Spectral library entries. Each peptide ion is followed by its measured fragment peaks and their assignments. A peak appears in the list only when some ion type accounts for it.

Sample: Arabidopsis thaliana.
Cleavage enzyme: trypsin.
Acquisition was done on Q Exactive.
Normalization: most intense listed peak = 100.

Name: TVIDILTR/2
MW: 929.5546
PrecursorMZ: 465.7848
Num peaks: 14
72.082 33 imm V
74.061 9 a1
86.097 100 imm L/I
173.129 99 a2
175.120 23 y1
201.124 26 b2
213.161 8 int. VI
229.118 7 int. ID
259.140 3 y2-NH3
342.206 3 int. IDI
389.252 3 y3
502.337 20 y4
617.364 19 y5
730.446 30 y6
How sure: confident, 99%

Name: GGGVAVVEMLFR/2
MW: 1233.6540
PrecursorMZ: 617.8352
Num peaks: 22
86.097 100 imm L/I
102.055 6 imm E
104.053 5 imm M
120.081 44 imm F
143.118 9 int. VA-CO
171.113 6 int. VA
172.072 17 b3
175.119 29 y1
201.124 3 int. VE-CO
229.119 6 int. VE
243.145 36 a4
271.140 12 b4
305.161 6 y2-NH3
314.182 19 a5
322.187 5 y2
342.176 13 b5
360.157 3 int. VEM
566.314 15 y4
695.354 19 y5
794.423 41 y6
893.494 30 y7
964.528 45 y8
How sure: confident, 99%